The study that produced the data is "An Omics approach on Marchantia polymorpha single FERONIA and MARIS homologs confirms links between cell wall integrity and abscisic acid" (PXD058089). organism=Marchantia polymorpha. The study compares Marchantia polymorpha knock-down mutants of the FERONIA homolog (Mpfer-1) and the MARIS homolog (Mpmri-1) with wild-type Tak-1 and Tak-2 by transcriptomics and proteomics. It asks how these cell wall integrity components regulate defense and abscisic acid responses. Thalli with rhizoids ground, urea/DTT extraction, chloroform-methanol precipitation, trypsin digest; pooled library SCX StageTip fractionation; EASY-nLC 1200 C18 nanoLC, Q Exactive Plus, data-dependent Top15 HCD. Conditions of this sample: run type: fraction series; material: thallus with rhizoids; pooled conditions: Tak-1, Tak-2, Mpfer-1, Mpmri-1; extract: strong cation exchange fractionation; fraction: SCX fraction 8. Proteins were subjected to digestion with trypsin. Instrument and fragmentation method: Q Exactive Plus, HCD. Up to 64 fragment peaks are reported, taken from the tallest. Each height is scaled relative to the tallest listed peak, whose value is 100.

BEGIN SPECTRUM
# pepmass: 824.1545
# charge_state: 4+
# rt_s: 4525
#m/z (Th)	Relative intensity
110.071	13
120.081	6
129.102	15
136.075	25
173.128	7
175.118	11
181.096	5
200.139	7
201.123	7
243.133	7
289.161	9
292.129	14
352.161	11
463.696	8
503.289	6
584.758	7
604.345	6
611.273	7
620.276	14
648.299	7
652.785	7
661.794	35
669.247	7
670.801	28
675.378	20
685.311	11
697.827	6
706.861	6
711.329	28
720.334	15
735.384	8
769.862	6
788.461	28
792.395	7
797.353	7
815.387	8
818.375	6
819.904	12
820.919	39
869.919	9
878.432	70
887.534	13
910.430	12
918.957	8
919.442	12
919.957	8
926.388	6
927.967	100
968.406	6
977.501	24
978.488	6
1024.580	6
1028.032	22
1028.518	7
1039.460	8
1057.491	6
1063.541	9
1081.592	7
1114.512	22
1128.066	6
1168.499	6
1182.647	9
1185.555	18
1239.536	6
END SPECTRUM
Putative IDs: {"VDHSDDKEIEATVVDGNGTETGHVIATTIGGR": "99%"}
PTMs: none
Calculated mass: 3292.5808 Da
Share of listed intensity explained: 72%
Backbone bonds with an ion: 20 of 31
Neutral mass: 3292.589 Da
Order not fixed by the main ion series: V1-H3, S4-D6, K7-E8, G16-N17, G18-E20, T21-G22, T28-I29
Fragment annotation: 927.967 (y19²⁺), 878.432 (y18²⁺), 820.919 (y17²⁺), 661.794 (b12-H2O²⁺), 788.461 (y8), 711.329 (b13-H2O²⁺), 670.801 (b12²⁺), 977.501 (y20²⁺), 1028.032 (y21²⁺), 675.378 (y7), 720.334 (b13²⁺), 620.276 (b11²⁺), 110.071 (imm. H), 887.534 (y9), 175.118 (y1), 352.161 (b3), 1182.647 (y12), 869.919 (y18-NH3²⁺), 1063.541 (y22²⁺), 289.161 (y3), 463.696 (b8²⁺), 735.384 (y15²⁺), 1039.460 (b9), 918.957 (y19-H2O²⁺), 584.758 (b10²⁺), 243.133 (EI internal), 173.128 (TV-CO internal), 201.123 (TV internal), 611.273 (b11-H2O²⁺), 669.247 (b6), 926.388 (b8), 604.345 (y6), 503.289 (y5), 1239.536 (b11), 1128.066 (y23²⁺), 1168.499 (b10), 1024.580 (y10), 769.862 (b14²⁺), 818.375 (b15-H2O²⁺)
Further peaks fit a co-eluting peptide: GLYQAGFSEDQIYR, charge 2, m/z 823.89; its peaks: 910.430 (y7), 1057.491 (y8), 1114.512 (y9), 1185.555 (y10)